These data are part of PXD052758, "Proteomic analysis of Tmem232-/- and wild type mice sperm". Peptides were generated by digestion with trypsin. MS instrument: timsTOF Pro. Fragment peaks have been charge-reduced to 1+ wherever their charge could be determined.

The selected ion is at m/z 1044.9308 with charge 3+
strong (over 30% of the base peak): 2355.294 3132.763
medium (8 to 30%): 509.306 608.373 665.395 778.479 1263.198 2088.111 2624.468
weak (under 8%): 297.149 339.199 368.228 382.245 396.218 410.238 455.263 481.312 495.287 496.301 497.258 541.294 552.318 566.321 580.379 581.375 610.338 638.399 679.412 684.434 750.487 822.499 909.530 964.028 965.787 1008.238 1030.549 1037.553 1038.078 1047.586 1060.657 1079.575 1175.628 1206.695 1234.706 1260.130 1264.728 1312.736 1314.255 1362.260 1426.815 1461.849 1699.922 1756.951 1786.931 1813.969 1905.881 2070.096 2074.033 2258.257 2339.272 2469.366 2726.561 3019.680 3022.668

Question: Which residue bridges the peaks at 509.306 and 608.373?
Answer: Observed difference: 99.067. Matching residue: valine (V). Residue mass: 99.068.

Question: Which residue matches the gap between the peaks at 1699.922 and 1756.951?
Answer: The observed gap, 57.029, agrees with the residue mass of glycine (G), 57.021.

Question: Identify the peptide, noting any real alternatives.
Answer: LPAGAVVGIPAIFLGGPVTNIEHSVIIHGQR 99%

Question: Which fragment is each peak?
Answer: 339.199 [b4], 382.245 [a5], 410.238 [b5], 455.263 [y8^2+], 481.312 [a6], 497.258 [y4], 509.306 [b6], 580.379 [a7], 608.373 [b7], 610.338 [y5], 665.395 [b8], 750.487 [a9], 778.479 [b9], 822.499 [y7], 909.530 [y8], 964.028 [y18^2+], 1037.553 [y19^2+], 1175.628 [y10], 1234.706 [y23^2+], 1263.198 [y24^2+], 1312.736 [y25^2+], 1362.260 [y26^2+], 1699.922 [y15], 1756.951 [y16], 1813.969 [y17], 2258.257 [y21], 2355.294 [y22], 2624.468 [y25], 3019.680 [y30], 3132.763 [parent]

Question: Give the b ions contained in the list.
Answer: b4, b5, b6, b7, b8 and b9.

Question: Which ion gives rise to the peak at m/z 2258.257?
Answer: m/z 2258.257 is labelled y21, which refers to the last 21 residues (AIFLGGPVTNIEHSVIIHGQR), charge 1+.

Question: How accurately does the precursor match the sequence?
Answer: The m/z should be 1044.9275 in theory, so the error is +3.1 ppm.

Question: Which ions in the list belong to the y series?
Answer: y4, y5, y7, y8, y10, y15, y16, y17, y18, y19, y21, y22, y23, y24, y25, y26 and y30.